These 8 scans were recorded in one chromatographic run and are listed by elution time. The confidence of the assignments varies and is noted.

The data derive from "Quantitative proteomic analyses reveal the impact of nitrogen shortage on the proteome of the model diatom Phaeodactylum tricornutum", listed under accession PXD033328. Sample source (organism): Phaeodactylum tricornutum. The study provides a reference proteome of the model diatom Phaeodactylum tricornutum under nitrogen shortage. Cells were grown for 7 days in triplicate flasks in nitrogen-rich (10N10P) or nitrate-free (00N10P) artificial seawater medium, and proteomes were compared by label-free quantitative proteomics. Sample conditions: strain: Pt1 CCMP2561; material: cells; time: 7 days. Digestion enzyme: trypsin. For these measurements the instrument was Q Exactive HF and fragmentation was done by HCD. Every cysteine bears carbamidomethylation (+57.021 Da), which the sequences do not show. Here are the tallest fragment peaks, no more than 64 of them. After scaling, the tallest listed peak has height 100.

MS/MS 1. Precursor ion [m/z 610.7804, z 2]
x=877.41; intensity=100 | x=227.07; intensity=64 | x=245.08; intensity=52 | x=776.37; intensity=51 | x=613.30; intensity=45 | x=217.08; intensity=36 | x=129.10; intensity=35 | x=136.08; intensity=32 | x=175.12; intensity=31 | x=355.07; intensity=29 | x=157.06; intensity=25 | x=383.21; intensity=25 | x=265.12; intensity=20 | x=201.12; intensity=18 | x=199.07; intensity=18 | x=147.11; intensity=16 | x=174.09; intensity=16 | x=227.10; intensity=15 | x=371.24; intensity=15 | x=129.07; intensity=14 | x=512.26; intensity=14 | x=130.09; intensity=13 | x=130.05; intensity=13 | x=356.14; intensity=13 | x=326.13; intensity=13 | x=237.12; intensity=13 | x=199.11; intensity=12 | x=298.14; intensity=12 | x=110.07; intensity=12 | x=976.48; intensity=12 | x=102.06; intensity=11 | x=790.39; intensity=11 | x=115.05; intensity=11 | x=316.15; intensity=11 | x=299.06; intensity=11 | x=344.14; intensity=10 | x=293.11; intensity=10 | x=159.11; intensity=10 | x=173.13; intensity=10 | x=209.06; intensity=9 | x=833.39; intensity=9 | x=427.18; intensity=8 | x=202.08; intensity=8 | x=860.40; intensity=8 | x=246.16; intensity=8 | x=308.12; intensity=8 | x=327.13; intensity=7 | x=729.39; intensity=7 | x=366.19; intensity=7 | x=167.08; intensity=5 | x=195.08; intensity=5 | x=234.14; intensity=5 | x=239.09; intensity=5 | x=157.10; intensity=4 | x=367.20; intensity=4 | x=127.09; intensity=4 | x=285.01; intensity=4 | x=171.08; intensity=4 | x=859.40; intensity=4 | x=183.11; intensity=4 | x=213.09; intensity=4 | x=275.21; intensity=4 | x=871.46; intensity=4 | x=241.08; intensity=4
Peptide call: (ac)-DSVTYTEHAR
Est. probability: 0.75
Other possibilities: other, 0.25
Neutral mass: 1219.546 Da
What each peak is: 102.06 (imm E), 110.07 (imm H), 130.05 (a(1)), 136.08 (imm Y), 173.13 (internal-VT-28), 175.12 (y(1)), 183.11 (internal-VT-18), 201.12 (internal-VT), 217.08 (a(2)), 227.07 (b(2)-18), 237.12 (internal-TY-28), 245.08 (b(2)), 246.16 (y(2)), 265.12 (internal-TY), 316.15 (a(3)), 326.13 (b(3)-18), 344.14 (b(3)), 366.19 (y(3)-17), 383.21 (y(3)), 427.18 (b(4)-18), 512.26 (y(4)), 613.30 (y(5)), 776.37 (y(6)), 859.40 (y(7)-18), 860.40 (y(7)-17), 877.41 (y(7)), 976.48 (y(8))

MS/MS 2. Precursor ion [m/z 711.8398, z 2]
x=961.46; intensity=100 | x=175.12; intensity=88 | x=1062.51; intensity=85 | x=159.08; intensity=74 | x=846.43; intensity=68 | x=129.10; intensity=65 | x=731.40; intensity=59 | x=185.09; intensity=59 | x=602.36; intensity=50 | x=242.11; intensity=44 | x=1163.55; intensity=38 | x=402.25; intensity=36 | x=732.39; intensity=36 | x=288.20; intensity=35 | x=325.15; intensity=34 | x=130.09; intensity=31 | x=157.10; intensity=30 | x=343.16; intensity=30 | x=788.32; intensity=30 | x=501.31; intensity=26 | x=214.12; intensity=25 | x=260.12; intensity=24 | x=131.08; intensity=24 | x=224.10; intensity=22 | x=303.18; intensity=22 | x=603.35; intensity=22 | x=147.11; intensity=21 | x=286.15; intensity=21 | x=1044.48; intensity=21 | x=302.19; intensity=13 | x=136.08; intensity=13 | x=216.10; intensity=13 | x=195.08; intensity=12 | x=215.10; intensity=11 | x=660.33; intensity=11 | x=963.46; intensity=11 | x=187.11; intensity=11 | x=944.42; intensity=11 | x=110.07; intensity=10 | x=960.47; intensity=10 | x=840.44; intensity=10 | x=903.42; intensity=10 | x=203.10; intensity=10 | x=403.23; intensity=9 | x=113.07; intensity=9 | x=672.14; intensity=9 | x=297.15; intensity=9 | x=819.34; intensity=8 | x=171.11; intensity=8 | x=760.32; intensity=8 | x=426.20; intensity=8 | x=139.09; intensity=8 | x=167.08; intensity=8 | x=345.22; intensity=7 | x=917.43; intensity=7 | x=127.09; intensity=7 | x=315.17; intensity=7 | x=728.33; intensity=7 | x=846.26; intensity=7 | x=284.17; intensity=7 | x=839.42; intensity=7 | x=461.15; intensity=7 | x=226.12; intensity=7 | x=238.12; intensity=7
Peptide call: TGTTTN(deam)DETVVQR
Est. probability: 0.99
Modifications: deamidation on N6
Precursor mass error: +1.1 ppm
Taxon: Phaeodactylum tricornutum
Neutral mass: 1421.665 Da
What each peak is: 131.08 (a(2)), 159.08 (b(2)), 175.12 (y(1)), 185.09 (internal-TT-18), 203.10 (internal-TT), 242.11 (b(3)-18), 260.12 (b(3)), 286.15 (y(2)-17), 303.18 (y(2)), 343.16 (b(4)-18), 402.25 (y(3)), 461.15 (internal-TN(deam)DE), 501.31 (y(4)), 602.36 (y(5)), 731.40 (y(6)), 846.43 (y(7)), 961.46 (y(8)), 1062.51 (y(9)), 1163.55 (y(10))

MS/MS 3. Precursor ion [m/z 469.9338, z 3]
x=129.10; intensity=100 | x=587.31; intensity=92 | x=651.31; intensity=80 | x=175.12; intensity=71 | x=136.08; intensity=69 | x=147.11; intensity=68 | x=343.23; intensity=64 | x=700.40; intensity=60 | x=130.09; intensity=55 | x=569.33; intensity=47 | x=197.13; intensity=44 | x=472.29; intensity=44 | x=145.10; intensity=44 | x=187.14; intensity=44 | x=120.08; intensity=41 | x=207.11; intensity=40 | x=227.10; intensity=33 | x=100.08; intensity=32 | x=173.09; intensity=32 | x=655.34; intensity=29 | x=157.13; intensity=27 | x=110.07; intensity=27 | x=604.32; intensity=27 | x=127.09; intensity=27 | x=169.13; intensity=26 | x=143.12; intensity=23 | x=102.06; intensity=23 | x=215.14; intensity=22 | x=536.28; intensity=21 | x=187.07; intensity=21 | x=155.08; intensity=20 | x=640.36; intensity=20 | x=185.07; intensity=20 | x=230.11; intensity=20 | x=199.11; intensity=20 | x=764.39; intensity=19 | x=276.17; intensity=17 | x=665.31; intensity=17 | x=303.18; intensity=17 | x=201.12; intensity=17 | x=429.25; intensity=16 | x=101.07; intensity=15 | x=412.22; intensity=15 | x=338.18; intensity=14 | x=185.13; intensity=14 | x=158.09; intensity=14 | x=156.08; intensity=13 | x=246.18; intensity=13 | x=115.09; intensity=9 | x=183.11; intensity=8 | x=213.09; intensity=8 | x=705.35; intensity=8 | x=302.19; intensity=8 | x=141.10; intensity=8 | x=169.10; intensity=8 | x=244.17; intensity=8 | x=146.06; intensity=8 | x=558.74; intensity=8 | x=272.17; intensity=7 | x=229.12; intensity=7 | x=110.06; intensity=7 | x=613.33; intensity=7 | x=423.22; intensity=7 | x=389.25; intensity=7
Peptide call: K(carb)KEPEIAPEPVK
Est. probability: 0.70
Other possibilities: KK(carb)EPEIAPEPVK, 0.15; other, 0.15
The fragments leave the site open.
Taxon: Phaeodactylum tricornutum
Neutral mass: 1406.780 Da
What each peak is under the best match: 102.06 (imm E), 129.10 (y(1)-18), 130.09 (y(1)-17), 147.11 (y(1)), 246.18 (y(2)), 276.17 (y(5)-18^2+), 343.23 (y(3)), 412.22 (b(3)-17), 429.25 (b(3)), 569.33 (y(5)), 640.36 (y(6)), 655.34 (b(5))

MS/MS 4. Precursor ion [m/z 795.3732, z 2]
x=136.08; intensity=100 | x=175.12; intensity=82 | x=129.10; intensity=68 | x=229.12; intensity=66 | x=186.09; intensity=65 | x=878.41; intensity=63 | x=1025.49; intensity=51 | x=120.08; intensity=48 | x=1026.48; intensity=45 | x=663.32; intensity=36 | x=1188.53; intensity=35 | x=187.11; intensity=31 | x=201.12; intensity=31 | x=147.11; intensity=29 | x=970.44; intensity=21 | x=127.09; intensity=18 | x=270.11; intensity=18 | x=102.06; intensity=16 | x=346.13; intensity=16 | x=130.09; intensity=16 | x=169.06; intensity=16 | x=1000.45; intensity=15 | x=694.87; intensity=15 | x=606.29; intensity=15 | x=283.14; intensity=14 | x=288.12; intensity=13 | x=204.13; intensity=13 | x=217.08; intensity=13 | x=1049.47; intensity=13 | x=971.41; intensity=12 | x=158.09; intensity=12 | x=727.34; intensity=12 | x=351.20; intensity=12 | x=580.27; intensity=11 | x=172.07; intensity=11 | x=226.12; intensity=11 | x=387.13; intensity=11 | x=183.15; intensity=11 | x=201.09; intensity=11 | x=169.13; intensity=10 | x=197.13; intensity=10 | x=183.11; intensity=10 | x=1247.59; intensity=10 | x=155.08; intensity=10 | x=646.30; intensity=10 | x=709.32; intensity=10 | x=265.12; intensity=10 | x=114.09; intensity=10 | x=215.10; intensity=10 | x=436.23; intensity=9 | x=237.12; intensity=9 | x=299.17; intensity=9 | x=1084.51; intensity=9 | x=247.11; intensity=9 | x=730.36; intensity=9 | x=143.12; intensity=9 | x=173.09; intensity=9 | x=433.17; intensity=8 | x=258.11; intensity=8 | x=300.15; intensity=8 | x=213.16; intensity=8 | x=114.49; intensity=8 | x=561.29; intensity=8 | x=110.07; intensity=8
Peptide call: IDATYFSQGPGNYR as its M+1 isotope
Est. probability: 0.99
Modifications: none
Taxon: Phaeodactylum tricornutum
Neutral mass: 1588.732 Da (M+1 peak)
What each peak is: 120.08 (imm F), 127.09 (internal-GP-28), 136.08 (imm Y), 155.08 (internal-GP), 158.09 (y(1)-17), 172.07 (internal-GN), 173.09 (internal-AT), 175.12 (y(1)), 186.09 (internal-QG), 201.12 (a(2)), 229.12 (b(2)), 237.12 (internal-TY-28), 265.12 (internal-TY), 300.15 (b(3)), 606.29 (y(5)), 646.30 (y(6)-17), 663.32 (y(6)), 878.41 (y(8)), 1025.49 (y(9)), 1188.53 (y(10))

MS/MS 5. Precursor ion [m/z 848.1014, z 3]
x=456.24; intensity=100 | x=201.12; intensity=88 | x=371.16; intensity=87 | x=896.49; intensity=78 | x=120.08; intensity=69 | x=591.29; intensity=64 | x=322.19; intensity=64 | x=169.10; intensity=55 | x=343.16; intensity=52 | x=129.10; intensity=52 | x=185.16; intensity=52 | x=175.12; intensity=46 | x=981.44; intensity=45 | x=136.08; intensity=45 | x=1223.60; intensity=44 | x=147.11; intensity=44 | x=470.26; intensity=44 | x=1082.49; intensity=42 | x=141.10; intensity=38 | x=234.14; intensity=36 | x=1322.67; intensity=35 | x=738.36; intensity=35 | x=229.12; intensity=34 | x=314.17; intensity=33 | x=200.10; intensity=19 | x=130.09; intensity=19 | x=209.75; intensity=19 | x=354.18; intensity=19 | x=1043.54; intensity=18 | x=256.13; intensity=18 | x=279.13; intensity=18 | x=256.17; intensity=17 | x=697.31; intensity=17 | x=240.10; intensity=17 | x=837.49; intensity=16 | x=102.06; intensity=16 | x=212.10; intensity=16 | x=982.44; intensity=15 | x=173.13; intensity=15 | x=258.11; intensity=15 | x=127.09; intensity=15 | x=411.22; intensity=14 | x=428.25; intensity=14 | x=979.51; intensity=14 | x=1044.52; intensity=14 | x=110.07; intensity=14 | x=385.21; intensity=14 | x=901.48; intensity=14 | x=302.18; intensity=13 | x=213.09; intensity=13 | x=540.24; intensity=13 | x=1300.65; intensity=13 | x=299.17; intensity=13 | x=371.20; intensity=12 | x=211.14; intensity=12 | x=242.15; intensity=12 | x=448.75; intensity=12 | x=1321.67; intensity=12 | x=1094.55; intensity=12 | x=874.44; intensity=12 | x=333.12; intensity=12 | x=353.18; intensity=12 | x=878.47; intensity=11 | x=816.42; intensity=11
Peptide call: VLPASDPTGATETSGIFPHEVTVSK as its M+2 isotope
Est. probability: 0.90
Modifications: none
Taxon: Phaeodactylum tricornutum
Neutral mass: 2541.282 Da (M+2 peak)
What each peak is: 102.06 (imm E), 110.07 (imm H), 120.08 (imm F), 129.10 (y(1)-18), 130.09 (y(1)-17), 147.11 (y(1)), 185.16 (a(2)), 234.14 (y(2)), 256.13 (internal-PAS), 371.16 (internal-PASD), 448.75 (y(8)^2+), 816.42 (y(15)^2+), 878.47 (y(8)-18), 896.49 (y(8)), 979.51 (y(19)^2+), 1043.54 (y(9))

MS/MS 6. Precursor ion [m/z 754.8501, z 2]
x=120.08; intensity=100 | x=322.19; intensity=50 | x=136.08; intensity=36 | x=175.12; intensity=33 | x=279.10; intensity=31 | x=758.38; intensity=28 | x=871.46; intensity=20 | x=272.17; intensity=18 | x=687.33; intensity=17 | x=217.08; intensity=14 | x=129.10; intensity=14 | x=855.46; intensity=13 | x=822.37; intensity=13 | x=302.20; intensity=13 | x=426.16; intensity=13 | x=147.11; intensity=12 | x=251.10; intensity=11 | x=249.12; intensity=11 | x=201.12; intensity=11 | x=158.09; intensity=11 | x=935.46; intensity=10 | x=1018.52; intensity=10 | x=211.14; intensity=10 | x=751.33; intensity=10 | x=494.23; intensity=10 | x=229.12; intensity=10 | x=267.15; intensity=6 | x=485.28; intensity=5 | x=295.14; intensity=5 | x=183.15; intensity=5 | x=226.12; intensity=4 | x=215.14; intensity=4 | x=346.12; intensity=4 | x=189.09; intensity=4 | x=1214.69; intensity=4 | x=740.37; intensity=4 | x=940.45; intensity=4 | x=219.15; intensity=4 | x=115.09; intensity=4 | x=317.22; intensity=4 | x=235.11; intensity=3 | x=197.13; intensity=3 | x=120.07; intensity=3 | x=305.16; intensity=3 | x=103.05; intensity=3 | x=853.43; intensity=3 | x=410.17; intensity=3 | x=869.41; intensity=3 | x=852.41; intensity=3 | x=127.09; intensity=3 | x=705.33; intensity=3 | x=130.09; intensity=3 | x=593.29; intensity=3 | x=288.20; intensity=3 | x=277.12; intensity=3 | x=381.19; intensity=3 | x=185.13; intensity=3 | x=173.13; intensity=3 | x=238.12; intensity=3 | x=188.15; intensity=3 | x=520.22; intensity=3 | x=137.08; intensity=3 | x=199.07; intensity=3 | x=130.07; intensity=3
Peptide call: YDFFLASDNM(ox)IR as its M+1 isotope
Est. probability: 0.99
Modifications: oxidation on M10
Taxon: Phaeodactylum tricornutum
Neutral mass: 1507.686 Da (M+1 peak)
What each peak is: 120.08 (imm F), 136.08 (imm Y), 137.08 (imm Y isotope), 158.09 (y(1)-17), 175.12 (y(1)), 185.13 (internal-LA), 251.10 (a(2)), 267.15 (internal-FF-28), 279.10 (b(2)), 288.20 (y(2)), 295.14 (internal-FF), 410.17 (internal-DFF), 426.16 (b(3)), 485.28 (y(4)-64), 687.33 (y(6)-64), 751.33 (y(6)), 758.38 (y(7)-64), 822.37 (y(7)), 871.46 (y(8)-64), 935.46 (y(8))

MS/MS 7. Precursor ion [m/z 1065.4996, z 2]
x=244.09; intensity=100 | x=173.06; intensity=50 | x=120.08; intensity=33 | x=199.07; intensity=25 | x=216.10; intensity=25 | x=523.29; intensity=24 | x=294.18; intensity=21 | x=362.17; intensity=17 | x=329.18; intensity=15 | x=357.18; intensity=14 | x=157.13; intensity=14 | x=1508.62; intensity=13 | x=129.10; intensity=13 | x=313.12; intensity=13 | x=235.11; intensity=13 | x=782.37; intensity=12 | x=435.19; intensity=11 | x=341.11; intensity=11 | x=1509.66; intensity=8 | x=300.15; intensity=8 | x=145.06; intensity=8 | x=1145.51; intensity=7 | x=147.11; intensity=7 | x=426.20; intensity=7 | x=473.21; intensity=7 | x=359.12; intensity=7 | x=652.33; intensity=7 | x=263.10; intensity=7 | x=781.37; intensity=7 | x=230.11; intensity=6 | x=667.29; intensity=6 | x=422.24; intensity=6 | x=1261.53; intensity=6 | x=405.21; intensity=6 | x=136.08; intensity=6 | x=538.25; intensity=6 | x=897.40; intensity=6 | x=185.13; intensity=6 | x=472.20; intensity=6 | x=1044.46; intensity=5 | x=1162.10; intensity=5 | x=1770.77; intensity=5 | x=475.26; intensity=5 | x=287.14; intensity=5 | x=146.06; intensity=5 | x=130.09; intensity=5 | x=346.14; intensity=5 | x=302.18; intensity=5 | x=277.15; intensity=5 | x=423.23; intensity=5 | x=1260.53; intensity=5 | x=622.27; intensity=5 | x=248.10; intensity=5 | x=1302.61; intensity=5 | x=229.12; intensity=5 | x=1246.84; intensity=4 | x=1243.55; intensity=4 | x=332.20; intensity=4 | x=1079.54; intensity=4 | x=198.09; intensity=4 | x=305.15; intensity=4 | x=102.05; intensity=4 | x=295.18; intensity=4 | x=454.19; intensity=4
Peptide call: (ac)-VYGLDQVM(ox)SGELLEFEDK
Est. probability: 0.40
Other possibilities: other, 0.60
Neutral mass: 2128.985 Da
What each peak is: 102.05 (imm E), 120.08 (imm F), 129.10 (y(1)-18), 130.09 (y(1)-17), 136.08 (imm Y), 147.11 (y(1)), 277.15 (a(2)), 287.14 (b(2)-18), 305.15 (b(2)), 362.17 (b(3)), 475.26 (b(4)), 538.25 (y(4)), 667.29 (y(5)), 1079.54 (y(9))

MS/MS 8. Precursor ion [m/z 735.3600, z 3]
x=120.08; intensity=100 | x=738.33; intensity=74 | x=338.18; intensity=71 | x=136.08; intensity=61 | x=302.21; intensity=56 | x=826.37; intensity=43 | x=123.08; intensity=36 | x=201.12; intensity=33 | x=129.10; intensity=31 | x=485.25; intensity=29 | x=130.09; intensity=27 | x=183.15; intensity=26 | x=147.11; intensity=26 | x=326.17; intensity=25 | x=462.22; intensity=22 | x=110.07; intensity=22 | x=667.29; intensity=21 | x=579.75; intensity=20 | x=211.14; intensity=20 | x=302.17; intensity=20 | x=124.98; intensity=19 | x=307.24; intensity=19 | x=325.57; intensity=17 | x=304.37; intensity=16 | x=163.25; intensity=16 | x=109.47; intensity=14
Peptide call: SLHFPDEPIDLSIFDAEEK as its M+2 isotope
Est. probability: 0.90
Modifications: none
Taxon: Phaeodactylum tricornutum
Neutral mass: 2203.058 Da (M+2 peak)
What each peak is: 110.07 (imm H), 120.08 (imm F), 129.10 (y(1)-18), 130.09 (y(1)-17), 147.11 (y(1)), 183.15 (internal-PI-28), 201.12 (b(2)), 211.14 (internal-PI), 326.17 (internal-PID), 338.18 (b(3)), 462.22 (b(8)^2+), 485.25 (b(4)), 667.29 (internal-PDEPID), 738.33 (y(6)), 826.37 (b(7))